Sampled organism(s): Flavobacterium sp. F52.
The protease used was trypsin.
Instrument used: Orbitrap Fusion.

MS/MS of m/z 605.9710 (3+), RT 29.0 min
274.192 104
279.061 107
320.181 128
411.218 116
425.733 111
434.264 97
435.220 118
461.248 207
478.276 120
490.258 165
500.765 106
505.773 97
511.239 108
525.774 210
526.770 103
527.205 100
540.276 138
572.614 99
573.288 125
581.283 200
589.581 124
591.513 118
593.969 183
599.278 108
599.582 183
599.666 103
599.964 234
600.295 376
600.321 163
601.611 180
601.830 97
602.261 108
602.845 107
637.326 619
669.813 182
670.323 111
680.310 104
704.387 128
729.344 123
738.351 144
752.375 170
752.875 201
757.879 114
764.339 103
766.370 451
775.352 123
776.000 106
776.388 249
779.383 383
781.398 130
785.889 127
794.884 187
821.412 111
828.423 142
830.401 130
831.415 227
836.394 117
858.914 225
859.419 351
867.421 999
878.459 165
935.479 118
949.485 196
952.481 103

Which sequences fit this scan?
VGAIHPGM[Oxidation]VATEFSEVR (confidence 0.98)

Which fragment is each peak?
- y2, 274.192
- y4, 490.258
- y5, 637.326
- y6, 766.370
- y7, 867.421
- y12++, 669.813
- y13++, 738.351
- y14++, 794.884
- y15++, 830.401
- y16++, 858.914
- b5, 478.276
- b8, 779.383
- b9, 878.459
- b10, 949.485
- b11++, 525.774
- b16++, 821.412
- y13-H2O++, 729.344
- y14-H2O++, 785.889
- b12-H2O++, 581.283
- p-H2O+++, 599.964
- p-NH3+++, 600.295
- y16++ isotope, 859.419

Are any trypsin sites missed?
No.

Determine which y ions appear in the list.
y2, y4, y5, y6, y7, y12, y13, y14, y15 and y16.

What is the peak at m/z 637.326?
m/z 637.326 is assigned as y5, that is, the last 5 residues (FSEVR), charge 1+.